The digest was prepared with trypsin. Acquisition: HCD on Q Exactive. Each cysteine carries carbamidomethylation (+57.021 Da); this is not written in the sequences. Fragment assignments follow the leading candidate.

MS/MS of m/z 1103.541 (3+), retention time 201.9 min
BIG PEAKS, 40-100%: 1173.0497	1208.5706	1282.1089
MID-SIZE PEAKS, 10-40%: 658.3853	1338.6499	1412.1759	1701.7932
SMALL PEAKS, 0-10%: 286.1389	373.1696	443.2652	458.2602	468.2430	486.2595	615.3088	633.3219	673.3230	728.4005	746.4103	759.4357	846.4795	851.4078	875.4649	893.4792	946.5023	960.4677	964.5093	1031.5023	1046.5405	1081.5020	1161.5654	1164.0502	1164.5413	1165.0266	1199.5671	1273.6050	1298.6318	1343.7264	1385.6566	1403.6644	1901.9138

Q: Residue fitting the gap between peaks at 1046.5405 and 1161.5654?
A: Spacing 115.0249 -> aspartate (D), residue mass 115.0269.

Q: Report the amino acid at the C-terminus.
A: Arginine, i.e. R.

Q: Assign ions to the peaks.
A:
y6 658.3853
y7 +T 759.4357
y8 +S 846.4795
y10 +EA 1046.5405
y11 +D 1161.5654
y12 +H 1298.6318
y13 +S 1385.6566
y16 +TNT 1701.7932
y16²⁺ 851.4078
y18 +TV 1901.9138
y22²⁺ 1173.0497
y23²⁺ +A 1208.5706
y24²⁺ +F 1282.1089
y25²⁺ +L 1338.6499
y26²⁺ +F 1412.1759
b3 +VGE 286.1389
b4 +S 373.1696
b5 +I 486.2595
b6 +F 633.3219
b7 +L 746.4103
b8 +F 893.4792
b9 +A 964.5093
y4-NH3 443.2652
y22-H2O²⁺ 1164.0502
y22-NH3²⁺ 1164.5413
y23-H2O²⁺ 1199.5671
y24-NH3²⁺ 1273.6050
y26-NH3²⁺ 1403.6644
b5-H2O 468.2430
b6-H2O 615.3088
b7-H2O 728.4005
b8-H2O 875.4649
b9-H2O 946.5023
a5 458.2602

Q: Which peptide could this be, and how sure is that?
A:
1. VGESIFLFAPSCVTVTNTSHDEASTPTVVSR 99%

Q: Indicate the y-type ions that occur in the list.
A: y6, y7, y8, y10, y11, y12, y13, y16, y18, y22, y23, y24, y25 and y26.

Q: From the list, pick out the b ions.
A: b3, b4, b5, b6, b7, b8 and b9.